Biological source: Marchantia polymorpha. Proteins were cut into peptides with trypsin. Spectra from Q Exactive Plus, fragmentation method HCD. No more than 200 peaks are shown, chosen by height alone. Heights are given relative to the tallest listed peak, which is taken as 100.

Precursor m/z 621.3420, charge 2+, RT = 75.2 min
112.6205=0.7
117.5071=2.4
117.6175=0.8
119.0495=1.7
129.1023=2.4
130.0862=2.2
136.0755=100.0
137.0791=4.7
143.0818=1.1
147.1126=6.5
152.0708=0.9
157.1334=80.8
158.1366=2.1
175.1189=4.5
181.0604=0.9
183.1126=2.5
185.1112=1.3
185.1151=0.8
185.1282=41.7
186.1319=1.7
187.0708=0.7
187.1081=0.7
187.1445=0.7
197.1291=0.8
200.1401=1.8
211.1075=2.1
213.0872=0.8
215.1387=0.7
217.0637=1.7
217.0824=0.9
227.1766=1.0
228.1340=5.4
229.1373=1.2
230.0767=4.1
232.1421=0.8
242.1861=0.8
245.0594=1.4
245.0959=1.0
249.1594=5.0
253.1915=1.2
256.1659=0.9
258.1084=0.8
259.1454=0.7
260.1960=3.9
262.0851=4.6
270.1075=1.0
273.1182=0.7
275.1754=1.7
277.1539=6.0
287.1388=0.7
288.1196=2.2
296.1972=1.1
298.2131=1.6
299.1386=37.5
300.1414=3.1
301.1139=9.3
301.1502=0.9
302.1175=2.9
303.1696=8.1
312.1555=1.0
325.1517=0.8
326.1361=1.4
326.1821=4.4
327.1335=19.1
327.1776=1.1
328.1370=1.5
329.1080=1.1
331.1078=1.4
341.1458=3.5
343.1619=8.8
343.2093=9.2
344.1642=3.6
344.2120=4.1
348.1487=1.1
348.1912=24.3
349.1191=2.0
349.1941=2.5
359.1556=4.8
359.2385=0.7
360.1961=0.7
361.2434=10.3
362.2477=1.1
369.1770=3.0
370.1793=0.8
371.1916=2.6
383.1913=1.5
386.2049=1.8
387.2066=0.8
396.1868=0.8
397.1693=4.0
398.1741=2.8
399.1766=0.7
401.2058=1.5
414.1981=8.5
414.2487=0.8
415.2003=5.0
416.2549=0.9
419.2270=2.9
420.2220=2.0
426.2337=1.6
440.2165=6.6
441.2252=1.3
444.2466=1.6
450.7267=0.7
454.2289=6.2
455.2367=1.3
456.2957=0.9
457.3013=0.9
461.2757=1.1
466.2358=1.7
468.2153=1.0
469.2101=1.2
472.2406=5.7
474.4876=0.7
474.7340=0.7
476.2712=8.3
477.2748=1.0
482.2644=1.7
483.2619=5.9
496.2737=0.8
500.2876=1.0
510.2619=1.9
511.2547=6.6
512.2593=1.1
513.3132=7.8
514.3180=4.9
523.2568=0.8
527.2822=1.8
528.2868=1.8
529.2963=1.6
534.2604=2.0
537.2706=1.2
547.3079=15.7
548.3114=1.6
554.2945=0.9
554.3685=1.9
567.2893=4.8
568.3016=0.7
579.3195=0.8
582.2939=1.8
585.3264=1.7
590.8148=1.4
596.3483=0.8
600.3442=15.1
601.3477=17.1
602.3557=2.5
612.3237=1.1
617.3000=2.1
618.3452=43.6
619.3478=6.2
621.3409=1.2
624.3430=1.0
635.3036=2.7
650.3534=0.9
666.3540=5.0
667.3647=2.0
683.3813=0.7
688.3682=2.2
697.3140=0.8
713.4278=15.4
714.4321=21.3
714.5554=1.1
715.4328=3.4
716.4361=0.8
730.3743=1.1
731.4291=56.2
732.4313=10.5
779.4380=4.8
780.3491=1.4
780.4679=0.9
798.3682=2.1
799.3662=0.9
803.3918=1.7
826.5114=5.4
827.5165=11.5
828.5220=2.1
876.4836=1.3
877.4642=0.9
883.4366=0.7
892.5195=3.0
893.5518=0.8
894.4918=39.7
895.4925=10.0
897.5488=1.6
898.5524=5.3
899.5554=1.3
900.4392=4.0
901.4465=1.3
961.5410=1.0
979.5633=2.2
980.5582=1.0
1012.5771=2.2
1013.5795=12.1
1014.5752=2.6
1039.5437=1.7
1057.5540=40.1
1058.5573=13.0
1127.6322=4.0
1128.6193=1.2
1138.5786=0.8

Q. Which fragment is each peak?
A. [(147.11, "y1 +K"), (260.20, "y2 +I"), (361.24, "y3 +T"), (476.27, "y4 +D"), (547.31, "y5 +A"), (618.35, "y6 +A"), (731.43, "y7 +L"), (894.49, "y8 +Y"), (1057.55, "y9 +Y"), (185.13, "b2 +AI"), (348.19, "b3 +Y"), (511.25, "b4 +Y"), (624.34, "b5 +L"), (129.10, "y1-18"), (130.09, "y1-17"), (242.19, "y2-18"), (876.48, "y8-18"), (877.46, "y8-17"), (1039.54, "y9-18"), (157.13, "a2"), (483.26, "a4"), (621.34, "precursor(2+)"), (143.08, "int(AA)"), (187.07, "int(AD)"), (187.14, "int(TI-28)"), (197.13, "int(TI-18)"), (215.14, "int(TI)"), (217.08, "int(DT)"), (249.16, "int(IY-28)"), (256.17, "int(LAA)"), (258.11, "int(AAD)"), (270.11, "int(ADT-18)"), (277.15, "int(IY)"), (288.12, "int(ADT)"), (299.14, "int(YY-28)"), (327.13, "int(YY)"), (359.16, "int(AADT)"), (371.19, "int(LAAD)"), (401.21, "int(ADTI)"), (419.23, "int(YLAA)"), (440.22, "int(IYY)"), (136.08, "immonium Y"), (137.08, "immonium Y isotope"), (158.14, "a2 isotope"), (186.13, "b2 isotope"), (300.14, "int(YY-28) isotope"), (328.14, "int(YY) isotope"), (349.19, "b3 isotope"), (362.25, "y3 isotope"), (477.27, "y4 isotope"), (512.26, "b4 isotope"), (548.31, "y5 isotope"), (619.35, "y6 isotope"), (732.43, "y7 isotope"), (895.49, "y8 isotope"), (1058.56, "y9 isotope")]

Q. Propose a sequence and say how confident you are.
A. AIYYLAADTIK (prob. 99%)
Probably mixed in: INDALLSGIPAR, charge 2, m/z 620.36; its peaks: y1 175.12, b2 228.13, b3 343.16, y3 343.21, b4 414.20, y4 456.30, y5 513.31, b5 527.28, y6 600.34, y7 713.43, y8 826.51, y9 897.55, y10 1012.58